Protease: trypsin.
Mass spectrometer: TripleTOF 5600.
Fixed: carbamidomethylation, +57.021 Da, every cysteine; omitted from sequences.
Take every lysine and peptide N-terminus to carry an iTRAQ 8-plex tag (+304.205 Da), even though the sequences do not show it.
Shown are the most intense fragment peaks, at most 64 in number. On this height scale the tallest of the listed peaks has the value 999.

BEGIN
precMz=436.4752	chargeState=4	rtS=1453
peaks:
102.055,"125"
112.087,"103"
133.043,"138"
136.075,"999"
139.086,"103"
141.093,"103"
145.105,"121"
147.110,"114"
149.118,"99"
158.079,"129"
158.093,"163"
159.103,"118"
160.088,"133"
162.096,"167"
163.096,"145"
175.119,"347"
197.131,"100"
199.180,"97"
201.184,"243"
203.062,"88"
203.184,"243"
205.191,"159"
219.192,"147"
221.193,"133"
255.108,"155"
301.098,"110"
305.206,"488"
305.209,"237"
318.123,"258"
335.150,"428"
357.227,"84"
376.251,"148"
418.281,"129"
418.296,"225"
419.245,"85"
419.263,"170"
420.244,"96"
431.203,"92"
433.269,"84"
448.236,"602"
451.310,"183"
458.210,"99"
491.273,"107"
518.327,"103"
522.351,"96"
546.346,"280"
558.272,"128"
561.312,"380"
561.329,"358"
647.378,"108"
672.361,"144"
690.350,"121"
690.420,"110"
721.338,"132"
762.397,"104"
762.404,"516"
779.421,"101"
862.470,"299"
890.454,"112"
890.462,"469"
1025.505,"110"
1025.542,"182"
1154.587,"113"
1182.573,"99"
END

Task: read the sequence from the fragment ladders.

The precursor ion (m/z 436.4752, charge 4+) has a neutral mass of 1741.872 Da.

y series | from C-terminus | start H2O + H+ (19.018):
y1 175.119: +156.101 = R
y2 335.150: +160.031 = C(+57.02)
y3 448.236: +113.086 = L/I
y4 561.312: +113.076 = L/I
y5 690.350: +129.038 = E
Spacing between the final y ion and MH+: 1052.53 = a stretch of undetermined residues

b series (read from the N-terminus; start 1.007, a proton):
b1 376.251: +375.244 = A with the terminal +304.21
b2 491.273: +115.022 = D
b3 647.378: +156.105 = R
b4 762.404: +115.026 = D
b5 890.462: +128.058 = Q
b7 1182.573: +292.111 = a gap consistent with E + Y

b 890.462 plus y 690.350 differs from the neutral mass plus two protons by 163.07 = Y

The spectrum matches ADRDQYELLCR, whose calculated mass is 1741.872 Da. The steps do not tell L from I, so the letters chosen there are not shown by the ladders.

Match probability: 99%
Annotated peaks: 102.055 imm(E) | 112.087 imm(R-NH3) | 133.043 imm(C(cam)) | 136.075 imm(Y) | 158.093 y1-NH3 | 175.119 y1 | 318.123 y2-NH3 | 335.150 y2 | 376.251 b1 | 431.203 y3-NH3 | 448.236 y3 | 491.273 b2 | 561.312 y4 | 647.378 b3 | 672.361 y5-H2O | 690.350 y5 | 762.404 b4 | 862.470 a5 | 890.462 b5 | 1182.573 b7